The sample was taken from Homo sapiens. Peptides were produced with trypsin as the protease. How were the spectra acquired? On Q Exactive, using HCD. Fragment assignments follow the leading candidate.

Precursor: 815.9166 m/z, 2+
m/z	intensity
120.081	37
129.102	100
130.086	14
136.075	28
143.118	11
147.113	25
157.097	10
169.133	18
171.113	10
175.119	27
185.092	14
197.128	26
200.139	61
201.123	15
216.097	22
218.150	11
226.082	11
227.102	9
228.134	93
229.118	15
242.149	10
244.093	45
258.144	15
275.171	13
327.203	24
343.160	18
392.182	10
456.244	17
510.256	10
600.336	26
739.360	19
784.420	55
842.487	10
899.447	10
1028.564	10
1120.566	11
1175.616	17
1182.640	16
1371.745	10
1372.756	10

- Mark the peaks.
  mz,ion
129.102,a1
130.086,y1-NH3
136.075,immonium Y
143.118,internal-AV-CO
147.113,y1
157.097,b1
171.113,internal-AV
185.092,internal-PS
200.139,a2
201.123,internal-VE-CO
227.102,internal-PE
228.134,b2
229.118,internal-VE
258.144,y2-NH3
275.171,y2
327.203,b3
392.182,internal-VEY
456.244,b4
510.256,internal-PSPEV
600.336,y5
784.420,y7
899.447,y8

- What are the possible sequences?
  - (cam)-VAVEYLDPSPEVQK, probability 90%

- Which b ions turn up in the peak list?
  b1, b2, b3 and b4.

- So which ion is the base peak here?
  That's a1 at m/z 129.102, in other words the first residue (V), charge 1+, minus CO.

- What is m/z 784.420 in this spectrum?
  m/z 784.420 is due to y7, that is, the last 7 residues (PSPEVQK), charge 1+.

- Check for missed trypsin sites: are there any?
  Zero missed sites.